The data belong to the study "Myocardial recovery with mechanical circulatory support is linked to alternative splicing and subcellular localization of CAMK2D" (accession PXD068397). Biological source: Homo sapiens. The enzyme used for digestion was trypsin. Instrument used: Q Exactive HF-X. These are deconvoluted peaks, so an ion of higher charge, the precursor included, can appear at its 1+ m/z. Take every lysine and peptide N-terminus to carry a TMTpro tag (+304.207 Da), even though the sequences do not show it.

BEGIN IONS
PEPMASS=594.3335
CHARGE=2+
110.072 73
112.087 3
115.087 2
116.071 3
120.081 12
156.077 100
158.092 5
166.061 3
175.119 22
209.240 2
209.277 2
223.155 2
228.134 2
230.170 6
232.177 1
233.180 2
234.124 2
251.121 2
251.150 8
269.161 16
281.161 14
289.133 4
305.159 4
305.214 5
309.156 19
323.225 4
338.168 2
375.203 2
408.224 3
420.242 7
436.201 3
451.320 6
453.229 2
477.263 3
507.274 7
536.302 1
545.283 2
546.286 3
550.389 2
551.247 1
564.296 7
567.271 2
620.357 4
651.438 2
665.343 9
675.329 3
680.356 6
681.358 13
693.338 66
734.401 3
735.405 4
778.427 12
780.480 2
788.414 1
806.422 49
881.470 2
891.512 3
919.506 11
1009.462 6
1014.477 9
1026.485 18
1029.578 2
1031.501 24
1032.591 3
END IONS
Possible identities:
#1 DGSELILH - very strong
Modified residues: only the fixed ones; Chemical formula: C46[13C]7H87N11[15N]2O17; Calculated mass: 1186.6518 Da; Precursor mass error: +0.5 ppm; Explained intensity: 61%; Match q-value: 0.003; Protein match: Ubiquinone biosynthesis protein COQ9, mitochondrial (COQ9, O75208); Protein positions: 141-148; Measured neutral mass: 1186.652 Da; Specificity: one end was not made by the enzyme; Residues whose order the peaks leave open: none
Fragment matches: 156.077 [y1], 269.161 [y2], 420.242 [b1], 477.263 [b2], 564.296 [b3], 693.338 [b4], 806.422 [b5], 919.506 [b6], 1032.591 [b7], 251.150 [y2-H2O], 546.286 [b3-H2O], 675.329 [b4-H2O], 788.414 [b5-H2O], 536.302 [a3], 665.343 [a4], 778.427 [a5], 891.512 [a6], 110.072 [H immonium], 305.214 [whole tag]